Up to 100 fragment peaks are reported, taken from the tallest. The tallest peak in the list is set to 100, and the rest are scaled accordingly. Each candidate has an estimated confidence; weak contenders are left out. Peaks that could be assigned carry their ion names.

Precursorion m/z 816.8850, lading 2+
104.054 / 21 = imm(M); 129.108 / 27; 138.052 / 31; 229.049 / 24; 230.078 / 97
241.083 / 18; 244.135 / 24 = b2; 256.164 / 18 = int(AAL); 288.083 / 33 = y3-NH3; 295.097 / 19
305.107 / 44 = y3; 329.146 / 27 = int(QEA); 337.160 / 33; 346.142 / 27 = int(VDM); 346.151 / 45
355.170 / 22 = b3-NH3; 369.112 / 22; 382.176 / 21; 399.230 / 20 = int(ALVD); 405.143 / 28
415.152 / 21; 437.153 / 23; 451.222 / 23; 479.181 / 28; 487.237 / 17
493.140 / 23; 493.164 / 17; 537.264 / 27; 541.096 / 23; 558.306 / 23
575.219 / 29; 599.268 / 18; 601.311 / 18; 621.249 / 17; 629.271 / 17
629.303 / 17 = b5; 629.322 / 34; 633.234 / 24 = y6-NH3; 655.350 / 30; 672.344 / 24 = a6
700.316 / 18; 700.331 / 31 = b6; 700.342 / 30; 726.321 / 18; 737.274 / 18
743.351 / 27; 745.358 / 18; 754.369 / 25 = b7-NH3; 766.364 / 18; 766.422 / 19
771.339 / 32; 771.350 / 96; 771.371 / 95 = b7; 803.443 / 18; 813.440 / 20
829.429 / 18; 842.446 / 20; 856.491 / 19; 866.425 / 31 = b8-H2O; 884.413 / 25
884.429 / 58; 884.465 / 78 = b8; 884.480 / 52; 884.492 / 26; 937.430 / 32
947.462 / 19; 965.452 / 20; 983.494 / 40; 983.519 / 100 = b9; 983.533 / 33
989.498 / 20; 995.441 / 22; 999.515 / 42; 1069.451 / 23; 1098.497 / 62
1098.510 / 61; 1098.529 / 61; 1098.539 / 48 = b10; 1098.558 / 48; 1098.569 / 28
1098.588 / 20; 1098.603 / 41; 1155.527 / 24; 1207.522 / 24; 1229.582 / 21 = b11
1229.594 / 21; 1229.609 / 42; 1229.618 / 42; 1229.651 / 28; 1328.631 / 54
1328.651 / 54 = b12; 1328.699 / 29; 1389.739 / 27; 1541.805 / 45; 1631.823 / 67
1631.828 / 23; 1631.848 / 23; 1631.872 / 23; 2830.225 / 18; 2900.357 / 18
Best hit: KDQQEAALVDMVNDG
Confidence: high
Modified residues: none; Calculated mass: 1631.7461 Da; Mass error: +5.7 ppm; Share of listed intensity explained: 25%; Bonds covered: 9 of 14; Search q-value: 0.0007; Source protein: Glutathione S-transferase P (GSTP1, P09211); Residues: 82-96; Residues whose order the peaks leave open: K1-D2, Q3-E5, N13-G15

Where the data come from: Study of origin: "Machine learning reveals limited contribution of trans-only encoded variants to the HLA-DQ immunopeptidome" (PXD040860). The sample was taken from Homo sapiens. Sample details: run type: fraction series; strain: IHW09063; material: HLA-homozygous B lymphoblastoid cells; medium: RPMI with 15% fetal bovine serum and sodium pyruvate; extract: HLA-DQ-bound peptides (SPVL3 antibody affinity eluate); fraction: RP-HPLC fraction 21. No protease was used to prepare these peptides. MS/MS acquired on TripleTOF 5600.